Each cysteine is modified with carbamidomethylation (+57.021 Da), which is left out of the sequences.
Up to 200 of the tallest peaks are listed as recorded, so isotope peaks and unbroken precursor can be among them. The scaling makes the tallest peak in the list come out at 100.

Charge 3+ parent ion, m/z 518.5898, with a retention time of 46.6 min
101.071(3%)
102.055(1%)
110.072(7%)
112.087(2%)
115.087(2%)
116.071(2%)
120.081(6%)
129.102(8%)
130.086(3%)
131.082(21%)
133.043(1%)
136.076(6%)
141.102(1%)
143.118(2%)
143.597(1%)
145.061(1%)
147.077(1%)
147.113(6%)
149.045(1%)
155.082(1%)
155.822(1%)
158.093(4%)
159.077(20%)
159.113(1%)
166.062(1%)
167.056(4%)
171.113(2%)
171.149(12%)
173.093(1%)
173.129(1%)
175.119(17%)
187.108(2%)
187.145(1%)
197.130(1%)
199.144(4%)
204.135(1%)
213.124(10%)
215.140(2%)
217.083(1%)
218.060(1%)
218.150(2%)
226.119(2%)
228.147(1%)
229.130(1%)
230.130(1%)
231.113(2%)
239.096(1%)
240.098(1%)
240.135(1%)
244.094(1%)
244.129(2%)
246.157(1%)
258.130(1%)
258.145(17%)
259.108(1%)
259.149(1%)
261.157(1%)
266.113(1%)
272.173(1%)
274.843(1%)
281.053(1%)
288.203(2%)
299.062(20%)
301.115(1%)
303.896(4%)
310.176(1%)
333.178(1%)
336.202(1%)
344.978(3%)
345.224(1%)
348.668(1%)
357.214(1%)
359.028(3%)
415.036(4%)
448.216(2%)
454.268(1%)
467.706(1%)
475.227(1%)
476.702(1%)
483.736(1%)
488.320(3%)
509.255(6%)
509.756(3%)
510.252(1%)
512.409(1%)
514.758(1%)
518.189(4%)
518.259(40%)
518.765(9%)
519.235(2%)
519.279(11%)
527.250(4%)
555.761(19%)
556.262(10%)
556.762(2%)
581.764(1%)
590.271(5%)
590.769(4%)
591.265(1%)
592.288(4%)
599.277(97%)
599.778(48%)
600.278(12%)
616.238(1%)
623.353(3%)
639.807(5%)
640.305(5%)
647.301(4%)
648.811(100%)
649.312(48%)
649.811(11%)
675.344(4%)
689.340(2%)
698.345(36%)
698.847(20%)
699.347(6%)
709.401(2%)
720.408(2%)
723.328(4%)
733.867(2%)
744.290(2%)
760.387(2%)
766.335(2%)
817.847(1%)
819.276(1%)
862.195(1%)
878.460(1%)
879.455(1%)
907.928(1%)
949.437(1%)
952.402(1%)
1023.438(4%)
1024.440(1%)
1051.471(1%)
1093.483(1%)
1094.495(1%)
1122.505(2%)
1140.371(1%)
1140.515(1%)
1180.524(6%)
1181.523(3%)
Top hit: SAVVSGSSRMSCVAR (prob. 0.99)
Modifications: only the fixed ones | Calculated mass: 1552.7450 Da | Error: +1.7 ppm | Source protein: Keratin, type II cytoskeletal 2 oral (KRT76, Q01546) | Taxon: Homo sapiens | Neutral mass: 1552.748 Da | Residues the ladder does not order: S8-R9, S11-C12
Matched peaks:
mz,ion
648.811,y12^2+
599.277,y11^2+
599.778,y11^2+ isotope
649.312,y12^2+ isotope
698.345,y13^2+
131.082,a2
159.077,b2
698.847,y13^2+ isotope
555.761,y10^2+
175.119,y1
258.145,b3
600.278,y11^2+ 2nd isotope
171.149,int(VV-CO)
649.811,y12^2+ 2nd isotope
556.262,y10^2+ isotope
1180.524,y11-NH3
699.347,y13^2+ 2nd isotope
639.807,y12-H2O^2+
640.305,y12-H2O^2+ isotope
590.271,y11-H2O^2+
723.328,y6
199.144,int(VV)
590.769,y11-H2O^2+ isotope
527.250,y9^2+
158.093,y1-NH3
592.288,y5
1181.523,y11-NH3 isotope
187.108,int(VS)
556.762,y10^2+ 2nd isotope
733.867,y14^2+
244.129,int(VSG)
689.340,y13-H2O^2+
171.113,int(AV)
143.118,int(AV-CO)
226.119,int(VSG-H2O)
112.087,imm. R-NH3
1093.483,y10-NH3
229.130,y2-NH3
949.437,y8-NH3
357.214,b4
1094.495,y10-NH3 isotope
133.043,imm. C(cam)
591.265,y11-H2O^2+ 2nd isotope
259.149,b3 isotope
483.736,y8^2+
240.135,b3-H2O
145.061,int(SG)
159.113,int(VS-CO)
246.157,y2
345.224,y3
228.147,y2-H2O

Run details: Sample: Homo sapiens. Recorded for this sample: material: stimulated saliva; extract: LysC and trypsin digest; method: nano-LC C18 reversed phase, Q Exactive HF, top12 DDA HCD. The enzyme used for digestion was trypsin. These are HCD spectra.